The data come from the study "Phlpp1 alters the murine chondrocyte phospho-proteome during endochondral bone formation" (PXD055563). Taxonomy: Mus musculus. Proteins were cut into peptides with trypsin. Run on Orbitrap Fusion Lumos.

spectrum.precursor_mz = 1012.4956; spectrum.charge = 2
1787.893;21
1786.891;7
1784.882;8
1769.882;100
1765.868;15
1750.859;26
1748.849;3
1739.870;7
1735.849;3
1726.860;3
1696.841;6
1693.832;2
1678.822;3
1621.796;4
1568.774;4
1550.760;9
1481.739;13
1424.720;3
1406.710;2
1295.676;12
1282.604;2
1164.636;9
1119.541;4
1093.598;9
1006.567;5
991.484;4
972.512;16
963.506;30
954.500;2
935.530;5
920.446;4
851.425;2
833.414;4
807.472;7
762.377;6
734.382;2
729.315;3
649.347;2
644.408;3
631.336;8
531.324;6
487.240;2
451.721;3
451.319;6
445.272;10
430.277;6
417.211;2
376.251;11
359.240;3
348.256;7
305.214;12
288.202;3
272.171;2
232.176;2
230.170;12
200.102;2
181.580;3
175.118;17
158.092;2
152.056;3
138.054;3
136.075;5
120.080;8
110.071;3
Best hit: [TMTpro]-AS[Phospho]GEMASAQYITAALR [confident, 99%]
Precursor error: -0.2 ppm; Intensity explained: 44%; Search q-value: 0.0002; From protein: Ubiquitin carboxyl-terminal hydrolase 14 (Usp14, Q9JMA1); Order not shown by the fragments: none
Interpreted peaks:
y1: 175.118
y2: 288.202
y3: 359.240
y4: 430.277
y5: 531.324
y6: 644.408
y7: 807.472
y8: 935.530
y9: 1006.567
y10: 1093.598
y11: 1164.636
y12: 1295.676
y13: 1424.720
y14: 1481.739
b1: 376.251
b4: 729.315
y1-NH3: 158.092
y13-H2O: 1406.710
y15-H3PO4: 1550.760
b2-H3PO4: 445.272
b4-H3PO4: 631.336
b5-H3PO4: 762.377
b6-H3PO4: 833.414
b7-H3PO4: 920.446
b8-H3PO4: 991.484
b9-H3PO4: 1119.541
b10-H3PO4: 1282.604
a1: 348.256
p-H3PO4^2+: 963.506
internal-AQ: 200.102
Imm-Y: 136.075
whole tag: 305.214